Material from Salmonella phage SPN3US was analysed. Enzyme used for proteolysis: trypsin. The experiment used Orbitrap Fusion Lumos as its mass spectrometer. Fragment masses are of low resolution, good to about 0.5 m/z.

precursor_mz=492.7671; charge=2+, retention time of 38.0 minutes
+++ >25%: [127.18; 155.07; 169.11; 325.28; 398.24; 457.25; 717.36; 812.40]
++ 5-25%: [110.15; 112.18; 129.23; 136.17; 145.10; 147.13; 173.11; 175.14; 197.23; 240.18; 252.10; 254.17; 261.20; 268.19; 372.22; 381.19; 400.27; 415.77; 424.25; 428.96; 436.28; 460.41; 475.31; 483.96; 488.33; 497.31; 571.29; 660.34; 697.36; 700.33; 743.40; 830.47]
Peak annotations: {"y1 +K": 147.13, "y2 +N": 261.20, "y3 +H": 398.24, "y4 +V": 497.31, "y5 +Y": 660.34, "y6 +G": 717.36, "y7 +L": 830.47, "y7(2+)": 415.77, "b2 +(+26)-AG": 155.07, "b3 +L": 268.19, "b4 +G": 325.28, "b5 +Y": 488.33, "y3-17": 381.19, "y6-17": 700.33, "a2": 127.18, "a3": 240.18, "parent-18(2+)": 483.96, "Imm-H": 110.15, "Imm-Y": 136.17}
First choice: (+26)-AGLGYVHNK
Estimated confidence: 80%